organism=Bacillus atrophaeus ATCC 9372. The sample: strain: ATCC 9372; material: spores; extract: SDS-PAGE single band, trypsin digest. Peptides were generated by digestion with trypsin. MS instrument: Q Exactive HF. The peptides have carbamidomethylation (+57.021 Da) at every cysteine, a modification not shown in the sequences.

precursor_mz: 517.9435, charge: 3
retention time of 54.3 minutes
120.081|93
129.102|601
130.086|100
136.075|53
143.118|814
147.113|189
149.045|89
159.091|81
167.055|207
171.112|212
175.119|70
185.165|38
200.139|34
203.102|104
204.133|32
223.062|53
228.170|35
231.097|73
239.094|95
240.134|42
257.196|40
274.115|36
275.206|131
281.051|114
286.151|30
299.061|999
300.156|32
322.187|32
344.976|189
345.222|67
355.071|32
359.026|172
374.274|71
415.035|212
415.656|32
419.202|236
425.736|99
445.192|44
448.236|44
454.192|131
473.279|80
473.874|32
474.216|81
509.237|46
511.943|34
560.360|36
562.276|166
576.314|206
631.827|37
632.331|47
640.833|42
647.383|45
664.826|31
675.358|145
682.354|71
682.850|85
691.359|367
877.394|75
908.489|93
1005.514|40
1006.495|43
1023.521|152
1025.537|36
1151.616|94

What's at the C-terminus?
Residue: lysine (K).

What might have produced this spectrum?
AVTEKDFNSWVKK
Est. probability: 0.99
Close rivals: none

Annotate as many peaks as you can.
a2 143.118
y1-H2O 129.102
y11(2+) 691.359
b2 171.112
y9(2+) 576.314
y1 147.113
y8 1023.521
y2 275.206
y1-NH3 130.086
y9 1151.616
immonium F 120.081
y7 908.489
y11-NH3(2+) 682.850
internal TEKD 474.216
immonium W 159.091
y11-H2O(2+) 682.354
y3 374.274
y10-NH3(2+) 632.331
y5 647.383
y8-NH3 1006.495
y10(2+) 640.833
y2-H2O 257.196
y8-H2O 1005.514
y10-H2O(2+) 631.827
y4 560.360
precursor-H2O(3+) 511.943

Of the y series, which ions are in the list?
y1, y2, y3, y4, y5, y7, y8, y9, y10 and y11.

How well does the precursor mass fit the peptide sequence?
The error is -0.4 ppm, given a calculated m/z of 517.9437.

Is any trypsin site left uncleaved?
2 skipped, after K5 and K12.